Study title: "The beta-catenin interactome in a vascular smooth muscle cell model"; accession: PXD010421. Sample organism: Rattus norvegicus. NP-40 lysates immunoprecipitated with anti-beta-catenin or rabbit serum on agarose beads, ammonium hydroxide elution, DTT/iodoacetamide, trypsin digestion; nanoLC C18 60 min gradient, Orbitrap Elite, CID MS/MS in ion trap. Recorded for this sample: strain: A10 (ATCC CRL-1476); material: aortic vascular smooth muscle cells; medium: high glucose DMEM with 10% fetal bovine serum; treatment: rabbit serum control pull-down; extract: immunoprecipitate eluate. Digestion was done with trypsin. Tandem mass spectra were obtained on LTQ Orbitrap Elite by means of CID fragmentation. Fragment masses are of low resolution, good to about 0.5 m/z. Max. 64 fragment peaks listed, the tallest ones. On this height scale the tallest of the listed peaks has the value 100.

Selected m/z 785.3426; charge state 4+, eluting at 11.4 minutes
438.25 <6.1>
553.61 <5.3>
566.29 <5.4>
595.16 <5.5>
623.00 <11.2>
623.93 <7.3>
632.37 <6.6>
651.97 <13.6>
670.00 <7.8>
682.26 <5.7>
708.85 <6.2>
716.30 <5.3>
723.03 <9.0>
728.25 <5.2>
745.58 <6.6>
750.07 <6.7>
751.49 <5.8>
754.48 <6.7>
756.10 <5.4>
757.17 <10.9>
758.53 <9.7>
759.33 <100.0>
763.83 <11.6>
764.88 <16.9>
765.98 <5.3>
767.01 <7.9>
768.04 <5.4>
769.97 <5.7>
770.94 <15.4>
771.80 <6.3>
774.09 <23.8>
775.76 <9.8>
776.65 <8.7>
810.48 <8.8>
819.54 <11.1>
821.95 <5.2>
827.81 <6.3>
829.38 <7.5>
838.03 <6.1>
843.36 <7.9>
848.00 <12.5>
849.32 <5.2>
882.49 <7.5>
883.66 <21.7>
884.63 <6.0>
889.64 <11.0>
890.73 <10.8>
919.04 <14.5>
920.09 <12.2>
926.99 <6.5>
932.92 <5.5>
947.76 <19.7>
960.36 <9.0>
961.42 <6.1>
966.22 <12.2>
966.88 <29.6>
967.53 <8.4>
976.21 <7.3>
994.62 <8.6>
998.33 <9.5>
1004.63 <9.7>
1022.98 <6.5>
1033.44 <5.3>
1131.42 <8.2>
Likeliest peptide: [+57.0215]-LKTENAGDQHGGGGGGGSGAAGGGGGENYDDPHK
Confidence: doubtful
Other candidates: LKTENAGDQH[+57.0215]GGGGGGGSGAAGGGGGENYDDPHK, doubtful
The peaks do not settle the modification site.
Neutral mass: 3137.341 Da
Ion assignments (top candidate): 651.97 = y13++, 723.03 = y15++, 775.76 = b17++, 810.48 = b18-H2O++, 819.54 = b18++, 848.00 = b19++, 883.66 = b20++, 919.04 = b21++, 947.76 = b22++ or y32+++, 966.22 = y23++, 966.88 = b23-H2O++, 994.62 = y24++, 998.33 = b33+++, 1004.63 = b24++, 1131.42 = y10